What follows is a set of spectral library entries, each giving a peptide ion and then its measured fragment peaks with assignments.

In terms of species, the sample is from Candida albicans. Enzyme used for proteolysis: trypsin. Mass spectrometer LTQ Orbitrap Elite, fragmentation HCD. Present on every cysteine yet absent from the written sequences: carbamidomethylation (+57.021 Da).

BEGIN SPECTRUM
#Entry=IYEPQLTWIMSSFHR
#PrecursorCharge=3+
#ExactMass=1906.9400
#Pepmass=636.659
101.072 (rel. int. 170) [imm(Q)]
102.056 (rel. int. 118) [imm(E)]
104.054 (rel. int. 142) [imm(M)]
110.072 (rel. int. 320) [imm(H)]
115.087 (rel. int. 140)
120.082 (rel. int. 501) [imm(F)]
129.067 (rel. int. 54)
129.103 (rel. int. 229)
130.066 (rel. int. 88)
130.087 (rel. int. 80)
132.082 (rel. int. 56)
136.077 (rel. int. 999) [imm(Y)]
143.119 (rel. int. 115)
145.098 (rel. int. 61)
147.113 (rel. int. 171)
158.093 (rel. int. 70) [y1-NH3]
159.093 (rel. int. 307) [imm(W)]
169.135 (rel. int. 72)
171.114 (rel. int. 82)
173.129 (rel. int. 203)
175.120 (rel. int. 322) [y1]
183.114 (rel. int. 60)
185.166 (rel. int. 102)
186.089 (rel. int. 150)
187.145 (rel. int. 54) [LT-CO internal]
197.130 (rel. int. 119) [LT-H2O internal]
198.124 (rel. int. 84) [PQ-CO internal]
199.182 (rel. int. 141)
200.104 (rel. int. 55)
200.141 (rel. int. 56)
201.125 (rel. int. 214)
215.140 (rel. int. 58) [LT internal]
226.120 (rel. int. 418) [PQ internal]
227.177 (rel. int. 73)
233.167 (rel. int. 63)
242.151 (rel. int. 79) [QL internal]
249.161 (rel. int. 530) [a2]
261.160 (rel. int. 58)
265.119 (rel. int. 75) [YE-CO internal]
277.156 (rel. int. 235) [b2]
284.162 (rel. int. 56)
293.115 (rel. int. 70) [YE internal]
296.197 (rel. int. 66)
337.153 (rel. int. 230)
339.205 (rel. int. 164) [PQL internal]
383.235 (rel. int. 64)
406.203 (rel. int. 57) [b3]
422.242 (rel. int. 105)
545.312 (rel. int. 95)
546.277 (rel. int. 81) [y4]
551.283 (rel. int. 63)
633.314 (rel. int. 268) [y5]
734.380 (rel. int. 69)
751.888 (rel. int. 85) [y12^2]
761.383 (rel. int. 262)
764.354 (rel. int. 414) [y6]
839.919 (rel. int. 60)
874.467 (rel. int. 88)
877.438 (rel. int. 244) [y7]
882.429 (rel. int. 54)
961.499 (rel. int. 228)
1063.521 (rel. int. 233) [y8]
1164.572 (rel. int. 238) [y9]
1277.652 (rel. int. 129) [y10]
END SPECTRUM
ID confidence: 99%